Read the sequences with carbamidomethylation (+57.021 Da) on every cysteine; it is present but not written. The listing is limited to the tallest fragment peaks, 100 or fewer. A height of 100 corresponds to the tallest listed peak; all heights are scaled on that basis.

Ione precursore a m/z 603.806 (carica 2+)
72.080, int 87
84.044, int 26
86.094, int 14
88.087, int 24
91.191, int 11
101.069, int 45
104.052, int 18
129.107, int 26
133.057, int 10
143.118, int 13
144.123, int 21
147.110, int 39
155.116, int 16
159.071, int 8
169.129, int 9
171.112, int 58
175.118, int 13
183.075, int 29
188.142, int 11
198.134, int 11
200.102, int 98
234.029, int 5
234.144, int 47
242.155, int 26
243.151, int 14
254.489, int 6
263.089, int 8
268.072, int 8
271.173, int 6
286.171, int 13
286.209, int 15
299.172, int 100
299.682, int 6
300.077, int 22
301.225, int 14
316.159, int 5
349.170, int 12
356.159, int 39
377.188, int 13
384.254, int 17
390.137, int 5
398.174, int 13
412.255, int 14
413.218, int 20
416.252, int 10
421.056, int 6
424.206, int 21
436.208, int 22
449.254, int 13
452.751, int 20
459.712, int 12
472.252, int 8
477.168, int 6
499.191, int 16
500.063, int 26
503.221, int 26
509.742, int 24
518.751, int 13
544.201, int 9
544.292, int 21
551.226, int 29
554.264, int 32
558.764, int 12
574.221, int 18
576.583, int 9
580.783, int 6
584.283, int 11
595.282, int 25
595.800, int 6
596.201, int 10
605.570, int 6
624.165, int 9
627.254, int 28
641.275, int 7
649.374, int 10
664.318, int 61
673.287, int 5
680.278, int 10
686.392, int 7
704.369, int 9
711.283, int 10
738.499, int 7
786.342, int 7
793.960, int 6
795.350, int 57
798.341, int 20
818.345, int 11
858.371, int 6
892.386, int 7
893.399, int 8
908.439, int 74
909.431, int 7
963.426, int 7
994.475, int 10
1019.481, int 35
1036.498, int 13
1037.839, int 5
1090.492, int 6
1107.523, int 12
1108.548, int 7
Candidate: VAQLMLDSDSK
Confidence: very high
Mods: none
Explained intensity: 52%
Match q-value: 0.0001
Peak assignments:
299.172	b3
200.102	internal AQ
72.080	imm(V)
908.439	y8
664.318	y6
171.112	b2
795.350	y7
234.144	y2
101.069	imm(Q)
147.110	y1
1019.481	y9-NH3
554.264	y10^2
551.226	y5
84.044	imm(Q-NH3)
595.282	precursor-NH3^2
509.742	y9-H2O^2
436.208	y4
104.052	imm(M)
412.255	b4
86.094	imm(L/I)
143.118	a2
518.751	y9^2
398.174	y7^2
1036.498	y9
1107.523	y10
349.170	y3
1090.492	y10-NH3
271.173	a3

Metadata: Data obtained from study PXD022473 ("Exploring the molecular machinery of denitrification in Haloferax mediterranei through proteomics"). The sample was taken from Haloferax mediterranei ATCC 33500. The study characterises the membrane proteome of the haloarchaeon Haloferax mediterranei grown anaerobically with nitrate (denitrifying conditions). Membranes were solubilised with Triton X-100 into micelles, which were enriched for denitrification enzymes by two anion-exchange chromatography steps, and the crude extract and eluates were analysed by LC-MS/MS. Recorded for this sample: strain: R-4 (ATCC 33500); material: membrane fraction (detergent micelles); genotype: wild type; treatment: anaerobic with 50 mM nitrate (denitrifying); time: 6 days anaerobic incubation; medium: 20% salt water with 0.5% yeast extract; extract: Triton X-100 solubilised membrane proteins; method: reversed-phase peptide LC, positive ESI QTOF, Auto MS/MS. For digestion, trypsin was used. MS/MS fragmentation: CID.